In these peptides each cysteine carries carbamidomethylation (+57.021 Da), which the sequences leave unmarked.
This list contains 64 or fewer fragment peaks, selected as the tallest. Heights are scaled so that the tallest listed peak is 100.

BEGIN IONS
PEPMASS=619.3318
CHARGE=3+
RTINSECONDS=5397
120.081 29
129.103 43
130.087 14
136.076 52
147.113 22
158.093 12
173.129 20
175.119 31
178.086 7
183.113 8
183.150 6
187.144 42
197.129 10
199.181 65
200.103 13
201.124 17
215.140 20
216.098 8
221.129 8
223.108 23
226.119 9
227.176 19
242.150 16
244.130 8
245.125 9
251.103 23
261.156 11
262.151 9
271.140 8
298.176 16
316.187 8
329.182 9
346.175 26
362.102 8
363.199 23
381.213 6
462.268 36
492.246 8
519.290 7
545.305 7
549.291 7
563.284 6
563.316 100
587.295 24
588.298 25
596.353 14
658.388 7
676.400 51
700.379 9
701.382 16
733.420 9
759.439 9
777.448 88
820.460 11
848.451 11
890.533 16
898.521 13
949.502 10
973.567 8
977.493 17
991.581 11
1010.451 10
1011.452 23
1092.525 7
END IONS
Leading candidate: YSIQASSQTLTLTVTSR
Match probability: 0.99
Modified residues: none
Elemental formula: C79H134N22O29
Mass error: +2.6 ppm
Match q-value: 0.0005
Protein match: Calcium-activated chloride channel regulator 1 (Clca1, Q9D7Z6)
Location: 567-583
Organism: Mus musculus
Observed mass: 1854.974 Da
Residues the ladder does not order: Y1-S2, I3-Q4, S6-Q8
Fragment matches: 175.119 = y1 | 262.151 = y2 | 363.199 = y3 | 462.268 = y4 | 563.316 = y5 | 676.400 = y6 | 777.448 = y7 | 890.533 = y8 | 991.581 = y9 | 251.103 = b2 | 492.246 = b4 | 563.284 = b5 | 158.093 = y1-NH3 | 245.125 = y2-NH3 | 545.305 = y5-H2O | 658.388 = y6-H2O | 759.439 = y7-H2O | 973.567 = y9-H2O | 346.175 = b3-H2O | 223.108 = a2 | 173.129 = int SI-CO | 183.113 = int SI-H2O | 187.144 = int TL-CO | 197.129 = int TL-H2O | 200.103 = int QA | 201.124 = int SI | 215.140 = int TL | 216.098 = int SQ | 242.150 = int IQ | 298.176 = int TLT-H2O | 316.187 = int TLT | 329.182 = int SIQ | 136.076 = immonium Y

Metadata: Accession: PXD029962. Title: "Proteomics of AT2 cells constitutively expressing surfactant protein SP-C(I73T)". Organism: Mus musculus. Experimental condition: strain: C57BL/6J; material: isolated lung alveolar type 2 cells; genotype: wild type (WT/CreERT). The digest was prepared with trypsin. Note that the data were acquired on Q Exactive HF with HCD fragmentation.